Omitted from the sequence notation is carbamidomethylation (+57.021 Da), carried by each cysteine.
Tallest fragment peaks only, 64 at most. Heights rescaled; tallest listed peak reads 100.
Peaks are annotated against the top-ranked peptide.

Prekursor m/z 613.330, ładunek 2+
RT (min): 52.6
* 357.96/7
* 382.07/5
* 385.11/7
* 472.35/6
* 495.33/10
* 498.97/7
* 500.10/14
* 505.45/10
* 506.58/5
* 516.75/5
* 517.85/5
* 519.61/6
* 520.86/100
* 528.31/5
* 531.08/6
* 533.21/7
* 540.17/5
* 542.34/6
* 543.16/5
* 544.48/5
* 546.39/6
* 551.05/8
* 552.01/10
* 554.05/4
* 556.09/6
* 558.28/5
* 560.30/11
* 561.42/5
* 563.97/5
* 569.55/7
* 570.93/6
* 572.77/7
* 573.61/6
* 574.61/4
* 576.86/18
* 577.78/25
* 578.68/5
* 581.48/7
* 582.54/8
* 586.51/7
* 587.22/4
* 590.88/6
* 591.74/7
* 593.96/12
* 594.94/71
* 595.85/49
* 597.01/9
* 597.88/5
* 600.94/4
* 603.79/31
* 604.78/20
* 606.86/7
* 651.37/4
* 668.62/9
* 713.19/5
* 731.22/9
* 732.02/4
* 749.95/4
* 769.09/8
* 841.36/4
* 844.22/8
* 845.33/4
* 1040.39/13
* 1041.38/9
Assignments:
- 520.86: y10++
- 1040.39: y10+
- 495.33: b5+
- 1041.38: y10+ iso1
- 731.22: y7+
- 844.22: y8+
- 385.11: y3+
- 713.19: y7-H2O+
- 382.07: b4+
- 841.36: b9+
- 845.33: y8+ iso1
- 732.02: y7+ iso1
Peptide: GQPVLDSGSPIR 0.90
Mods: none
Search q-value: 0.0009
Order taken from the database: G1-Q2, P3-V4, D6-S9, P10-R12

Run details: Origin (species): Pieris rapae rapae. Sample conditions: health: wild-caught adult male. The digest was prepared with trypsin. Tandem mass spectra were obtained on Orbitrap Fusion Lumos by means of CID fragmentation. The fragment scans are low resolution (about ±0.5 m/z).